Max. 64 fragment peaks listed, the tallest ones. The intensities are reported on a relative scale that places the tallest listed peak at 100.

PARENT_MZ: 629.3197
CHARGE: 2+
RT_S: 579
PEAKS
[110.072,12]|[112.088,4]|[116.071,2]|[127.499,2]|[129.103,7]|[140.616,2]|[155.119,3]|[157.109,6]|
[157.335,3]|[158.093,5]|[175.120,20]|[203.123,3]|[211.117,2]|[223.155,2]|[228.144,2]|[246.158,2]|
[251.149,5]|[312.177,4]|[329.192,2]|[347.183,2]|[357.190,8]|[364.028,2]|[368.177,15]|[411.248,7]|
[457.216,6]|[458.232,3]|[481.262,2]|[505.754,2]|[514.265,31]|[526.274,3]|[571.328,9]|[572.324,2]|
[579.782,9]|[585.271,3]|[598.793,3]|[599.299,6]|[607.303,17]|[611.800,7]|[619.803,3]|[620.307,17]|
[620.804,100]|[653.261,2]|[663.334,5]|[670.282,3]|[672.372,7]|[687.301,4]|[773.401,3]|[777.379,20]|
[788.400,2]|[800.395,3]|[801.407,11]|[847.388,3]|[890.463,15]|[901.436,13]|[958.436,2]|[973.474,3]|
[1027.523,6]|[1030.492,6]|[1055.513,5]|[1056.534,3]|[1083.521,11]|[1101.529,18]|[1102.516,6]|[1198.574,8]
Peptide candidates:
  VMHLNHDVHR, probability 0.99
Calculated mass: 1256.6197 Da; Mass error: +4.1 ppm; Explained intensity: 58%; Bonds covered: 9 of 9; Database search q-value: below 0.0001; From protein: Flagellar synthesis regulator FleN (C3Y92_11515, A0A4P6HMG4); Order not shown by the fragments: none
Assignments: 620.804 is precursor-NH3 2+ | 514.265 is y8 2+ | 175.120 is y1 | 777.379 is y6 | 890.463 is y7 | 368.177 is b3 | 110.072 is immonium H | 1083.521 is b9 | 579.782 is y9 2+ | 411.248 is y3 | 1027.523 is y8 | 157.109 is y1-H2O | 663.334 is y5 | 158.093 is y1-NH3 | 251.149 is HL internal | 112.088 is immonium R-NH3 | 312.177 is y2 | 203.123 is a2 | 847.388 is b7 | 526.274 is y4 | 505.754 is y8-NH3 2+ | 481.262 is b4 | 223.155 is HL-CO internal

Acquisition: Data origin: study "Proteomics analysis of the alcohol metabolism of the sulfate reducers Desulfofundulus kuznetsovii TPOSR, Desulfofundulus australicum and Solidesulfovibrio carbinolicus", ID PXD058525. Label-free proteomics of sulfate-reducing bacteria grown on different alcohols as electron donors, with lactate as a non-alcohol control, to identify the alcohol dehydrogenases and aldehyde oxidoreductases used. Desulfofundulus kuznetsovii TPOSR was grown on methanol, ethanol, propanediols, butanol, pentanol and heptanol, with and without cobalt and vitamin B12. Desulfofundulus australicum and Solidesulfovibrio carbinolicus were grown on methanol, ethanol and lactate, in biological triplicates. Recorded for this sample: material: cells; genotype: wild type; treatment: electron donor: methanol; dose: 20 mM; medium: sulfate basal medium with cobalt and vitamin B12; time: mid-exponential phase. The proteins underwent trypsin digestion. Instrument and fragmentation method: Orbitrap Exploris 480, HCD.